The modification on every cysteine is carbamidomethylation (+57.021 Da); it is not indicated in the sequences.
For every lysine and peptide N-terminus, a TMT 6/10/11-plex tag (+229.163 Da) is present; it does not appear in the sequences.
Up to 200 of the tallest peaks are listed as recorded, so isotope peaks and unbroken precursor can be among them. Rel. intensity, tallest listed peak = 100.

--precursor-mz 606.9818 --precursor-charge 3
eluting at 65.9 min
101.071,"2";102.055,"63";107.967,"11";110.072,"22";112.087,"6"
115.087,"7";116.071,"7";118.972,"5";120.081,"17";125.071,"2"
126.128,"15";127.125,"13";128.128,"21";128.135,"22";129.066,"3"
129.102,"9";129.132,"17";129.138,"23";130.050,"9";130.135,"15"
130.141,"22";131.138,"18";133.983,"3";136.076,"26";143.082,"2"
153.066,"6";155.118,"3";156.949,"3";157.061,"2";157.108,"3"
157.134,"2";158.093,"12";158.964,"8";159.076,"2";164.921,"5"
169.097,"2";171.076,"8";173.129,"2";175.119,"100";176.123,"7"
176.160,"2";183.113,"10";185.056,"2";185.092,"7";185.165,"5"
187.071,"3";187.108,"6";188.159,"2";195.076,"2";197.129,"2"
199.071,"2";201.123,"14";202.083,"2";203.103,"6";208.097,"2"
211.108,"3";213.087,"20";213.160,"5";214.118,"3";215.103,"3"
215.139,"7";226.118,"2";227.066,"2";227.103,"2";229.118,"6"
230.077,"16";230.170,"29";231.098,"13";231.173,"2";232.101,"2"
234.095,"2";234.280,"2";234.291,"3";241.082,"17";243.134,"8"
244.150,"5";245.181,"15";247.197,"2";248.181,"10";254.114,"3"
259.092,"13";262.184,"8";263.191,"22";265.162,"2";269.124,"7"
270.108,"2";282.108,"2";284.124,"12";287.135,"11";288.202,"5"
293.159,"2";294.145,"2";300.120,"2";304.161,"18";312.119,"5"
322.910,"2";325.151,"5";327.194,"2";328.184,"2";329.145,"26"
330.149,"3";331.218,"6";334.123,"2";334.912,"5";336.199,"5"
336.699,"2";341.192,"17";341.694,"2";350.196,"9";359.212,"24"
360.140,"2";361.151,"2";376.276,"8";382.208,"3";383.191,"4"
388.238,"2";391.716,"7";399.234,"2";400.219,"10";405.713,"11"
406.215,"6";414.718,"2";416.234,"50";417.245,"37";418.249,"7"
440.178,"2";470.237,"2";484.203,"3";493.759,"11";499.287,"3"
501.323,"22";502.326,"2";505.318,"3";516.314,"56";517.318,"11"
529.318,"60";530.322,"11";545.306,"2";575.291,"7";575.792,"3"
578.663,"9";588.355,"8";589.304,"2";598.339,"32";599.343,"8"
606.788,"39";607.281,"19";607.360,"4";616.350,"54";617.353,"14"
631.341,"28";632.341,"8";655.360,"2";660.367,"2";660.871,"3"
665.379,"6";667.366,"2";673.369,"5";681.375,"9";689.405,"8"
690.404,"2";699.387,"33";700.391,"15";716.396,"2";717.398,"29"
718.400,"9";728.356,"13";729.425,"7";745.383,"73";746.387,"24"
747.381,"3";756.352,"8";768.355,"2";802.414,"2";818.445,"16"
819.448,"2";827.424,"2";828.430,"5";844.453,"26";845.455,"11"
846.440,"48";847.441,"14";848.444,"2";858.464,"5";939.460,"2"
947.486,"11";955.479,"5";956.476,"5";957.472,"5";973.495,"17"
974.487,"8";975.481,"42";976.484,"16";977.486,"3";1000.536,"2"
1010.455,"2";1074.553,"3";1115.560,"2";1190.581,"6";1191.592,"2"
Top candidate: EGLSTEEVNDVLER, probability 99%
PTMs: only the fixed ones
Molecular formula: C73[13C]4H128N19[15N]O30
Explained intensity: 72%
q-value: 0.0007
Protein: Utrophin (Utrn, E9Q6R7)
Taxon: Mus musculus
Assignments: 102.055 = imm. E, 112.087 = imm. R-NH3, 126.128 = reporter, 127.125 = reporter, 128.128 = reporter, 128.135 = reporter, 129.132 = reporter, 129.138 = reporter, 130.135 = reporter, 130.141 = reporter, 131.138 = reporter, 157.108 = y1-H2O, 158.093 = y1-NH3, 173.129 = internal LS-CO, 175.119 = y1, 176.123 = y1 13C, 183.113 = internal LS-H2O, 185.165 = internal VL-CO, 187.108 = internal DV-CO, 201.123 = internal LS, 202.083 = internal ND-CO, 203.103 = internal TE-CO, 211.108 = internal EV-H2O, 213.087 = internal TE-H2O, 213.160 = internal VL, 214.118 = internal VN, 215.103 = internal DV, 215.139 = internal LE-CO, 229.118 = internal EV, 230.077 = internal ND, 230.170 = whole tag, 231.098 = internal TE, 231.173 = whole tag 13C, 232.101 = internal TE 13C, 241.082 = internal EE-H2O, 243.134 = internal LE, 259.092 = internal EE, 287.135 = y2-NH3, 304.161 = y2, 328.184 = internal DVL, 329.145 = internal VND, 330.149 = internal VND 13C, 331.218 = a1, 359.212 = b1, 360.140 = internal TEE, 388.238 = a2, 399.234 = y3-H2O, 400.219 = y3-NH3, 416.234 = b2, 417.245 = y3, 418.249 = y3 13C, 499.287 = y4-NH3, 501.323 = a3, 502.326 = a3 13C, 516.314 = y4, 517.318 = y4 13C, 529.318 = b3, 530.322 = b3 13C, 588.355 = a4, 598.339 = b4-H2O, 599.343 = b4-H2O 13C, 616.350 = b4, 617.353 = b4 13C, 631.341 = y5, 632.341 = y5 13C, 689.405 = a5, 690.404 = a5 13C, 699.387 = b5-H2O, 700.391 = b5-H2O 13C, 717.398 = b5, 718.400 = b5 13C, 728.356 = y6-NH3, 745.383 = y6, 746.387 = y6 13C, 818.445 = a6, 819.448 = a6 13C, 827.424 = y7-NH3, 828.430 = b6-H2O, 844.453 = y7, 845.455 = y7 13C, 846.440 = b6, 847.441 = b6 13C, 848.444 = b6 13C2, 947.486 = a7, 955.479 = y8-H2O, 956.476 = y8-NH3, 957.472 = b7-H2O, 973.495 = y8, 975.481 = b7, 976.484 = b7 13C, 977.486 = b7 13C2, 1074.553 = b8

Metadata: The biological source of the sample is Mus musculus. Experimental condition: material: CD4+ T cell blasts; extract: streptavidin affinity purification; mixed: p110δ-AviTag vs control pull-down, unstimulated vs TCR-stimulated. For digestion, trypsin was used. How were the spectra acquired? On Q Exactive Plus, using HCD.